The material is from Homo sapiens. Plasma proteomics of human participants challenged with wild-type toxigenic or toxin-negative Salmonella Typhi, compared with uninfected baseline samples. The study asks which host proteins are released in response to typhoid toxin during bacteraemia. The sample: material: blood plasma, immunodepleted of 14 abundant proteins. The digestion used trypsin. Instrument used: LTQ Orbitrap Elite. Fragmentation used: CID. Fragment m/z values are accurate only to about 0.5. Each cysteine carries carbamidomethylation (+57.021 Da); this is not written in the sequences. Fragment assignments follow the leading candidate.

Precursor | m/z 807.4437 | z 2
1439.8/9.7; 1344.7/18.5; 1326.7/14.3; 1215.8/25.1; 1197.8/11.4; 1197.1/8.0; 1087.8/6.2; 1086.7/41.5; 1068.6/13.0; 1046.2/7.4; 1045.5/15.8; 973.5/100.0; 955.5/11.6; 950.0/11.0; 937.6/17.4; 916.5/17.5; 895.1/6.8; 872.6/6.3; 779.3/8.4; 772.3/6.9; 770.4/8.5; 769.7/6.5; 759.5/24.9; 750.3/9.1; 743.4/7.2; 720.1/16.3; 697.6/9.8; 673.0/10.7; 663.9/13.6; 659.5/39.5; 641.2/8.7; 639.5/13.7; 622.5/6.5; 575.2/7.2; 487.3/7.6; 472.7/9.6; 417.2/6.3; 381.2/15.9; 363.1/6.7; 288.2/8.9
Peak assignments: 973.5 = y8, 1086.7 = y9, 659.5 = y5, 1215.8 = y10, 1344.7 = y11, 916.5 = y7, 937.6 = b8-H2O, 381.2 = b3-H2O, 1326.7 = b11, 663.9 = b11++ or y11-H2O++, 1068.6 = b9, 955.5 = b8, 1197.8 = b10, 673.0 = y11++, 1439.8 = b12, 288.2 = y2, 770.4 = y6-H2O, 487.3 = y8++, 417.2 = y3, 1087.8 = y9 isotope
Possible identities: {"[+27.9949]-LKEEIGKELEELR": 0.90}
Mods: formylation on the N-terminus
Chemical formula: C70H120N18O25
Observed mass: 1612.873 Da
Residues the ladder does not order: L1-K2, K7-E8